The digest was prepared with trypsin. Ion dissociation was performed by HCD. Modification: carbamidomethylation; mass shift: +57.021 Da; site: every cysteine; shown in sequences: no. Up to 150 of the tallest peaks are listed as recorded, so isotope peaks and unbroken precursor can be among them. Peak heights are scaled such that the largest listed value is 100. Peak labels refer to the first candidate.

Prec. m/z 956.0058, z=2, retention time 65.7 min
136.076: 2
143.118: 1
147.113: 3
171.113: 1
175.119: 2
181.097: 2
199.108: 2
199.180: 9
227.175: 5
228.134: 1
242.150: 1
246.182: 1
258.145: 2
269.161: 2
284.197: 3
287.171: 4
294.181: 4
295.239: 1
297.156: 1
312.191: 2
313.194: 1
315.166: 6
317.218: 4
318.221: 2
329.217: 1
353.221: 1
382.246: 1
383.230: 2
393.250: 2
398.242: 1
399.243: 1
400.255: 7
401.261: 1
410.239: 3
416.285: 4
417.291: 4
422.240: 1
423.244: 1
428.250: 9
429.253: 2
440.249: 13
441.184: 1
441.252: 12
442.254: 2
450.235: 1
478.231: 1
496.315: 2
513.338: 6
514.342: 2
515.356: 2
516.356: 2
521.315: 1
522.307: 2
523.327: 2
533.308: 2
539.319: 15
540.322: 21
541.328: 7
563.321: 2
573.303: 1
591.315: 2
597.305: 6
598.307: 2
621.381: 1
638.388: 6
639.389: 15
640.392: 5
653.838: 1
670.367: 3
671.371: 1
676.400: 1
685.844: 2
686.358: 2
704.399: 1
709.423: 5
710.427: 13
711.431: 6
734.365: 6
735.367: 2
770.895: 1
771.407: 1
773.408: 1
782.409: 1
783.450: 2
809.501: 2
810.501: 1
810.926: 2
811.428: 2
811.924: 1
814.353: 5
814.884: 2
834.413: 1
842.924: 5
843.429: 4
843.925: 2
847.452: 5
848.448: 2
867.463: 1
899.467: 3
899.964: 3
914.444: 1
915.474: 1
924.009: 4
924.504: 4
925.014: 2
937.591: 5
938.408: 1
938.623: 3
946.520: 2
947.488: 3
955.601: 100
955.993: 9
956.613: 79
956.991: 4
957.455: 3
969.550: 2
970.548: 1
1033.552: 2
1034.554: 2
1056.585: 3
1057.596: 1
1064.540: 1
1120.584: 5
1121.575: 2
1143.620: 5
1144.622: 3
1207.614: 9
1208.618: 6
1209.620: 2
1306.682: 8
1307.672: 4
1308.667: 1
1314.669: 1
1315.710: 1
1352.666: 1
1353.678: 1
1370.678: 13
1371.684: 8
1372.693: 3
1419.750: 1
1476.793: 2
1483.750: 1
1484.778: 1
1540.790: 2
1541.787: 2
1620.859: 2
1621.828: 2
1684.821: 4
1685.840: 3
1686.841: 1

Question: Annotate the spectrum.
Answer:
* 147.113 = y1
* 294.181 = y2
* 393.250 = y3
* 597.305 = y5
* 734.365 = y6
* 847.452 = y7
* 946.520 = y8
* 1033.552 = y9
* 1120.584 = y10
* 1207.614 = y11
* 1370.678 = y12
* 685.844 = y12++
* 1483.750 = y13
* 1540.790 = y14
* 770.895 = y14++
* 1684.821 = y16
* 842.924 = y16++
* 899.467 = y17++
* 227.175 = b2
* 284.197 = b3
* 428.250 = b5
* 704.399 = b7
* 686.358 = b14++
* 533.308 = y5-CH4SO
* 670.367 = y6-CH4SO
* 783.450 = y7-CH4SO
* 969.550 = y9-CH4SO
* 1056.585 = y10-CH4SO
* 1143.620 = y11-CH4SO
* 1306.682 = y12-CH4SO
* 1352.666 = y12-H2O
* 1476.793 = y14-CH4SO
* 810.926 = y16-CH4SO++
* 834.413 = y16-NH3++
* 867.463 = y17-CH4SO++
* 353.221 = b4-H2O
* 410.239 = b5-H2O
* 523.327 = b6-H2O
* 199.180 = a2
* 400.255 = a5
* 676.400 = a7
* 924.009 = precursor-CH4SO++
* 947.488 = precursor-NH3++
* 258.145 = internal-LGS
* 315.166 = internal-LGSG
* 136.076 = Y immonium
* 401.261 = a5 M+1
* 429.253 = b5 M+1
* 598.307 = y5 M+1
* 671.371 = y6-CH4SO M+1
* 735.367 = y6 M+1
* 811.428 = y16-CH4SO++ M+1
* 811.924 = y16-CH4SO++ M+2
* 843.429 = y16++ M+1
* 843.925 = y16++ M+2
* 848.448 = y7 M+1
* 899.964 = y17++ M+1
* 924.504 = precursor-CH4SO++ M+1
* 970.548 = y9-CH4SO M+1
* 1034.554 = y9 M+1
* 1057.596 = y10-CH4SO M+1
* 1144.622 = y11-CH4SO M+1
* 1208.618 = y11 M+1
* 1209.620 = y11 M+2
* 1353.678 = y12-H2O M+1
* 1371.684 = y12 M+1
* 1372.693 = y12 M+2
* 1541.787 = y14 M+1

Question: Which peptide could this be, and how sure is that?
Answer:
- ILGSGIYSSSVLHGM(ox)VFK, probability 0.99

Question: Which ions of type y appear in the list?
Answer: y1, y2, y3, y5, y6, y7, y8, y9, y10, y11, y12, y13, y14, y16 and y17.

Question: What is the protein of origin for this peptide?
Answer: T-complex protein 1 subunit theta (Cct8, P42932), residues 207 to 224.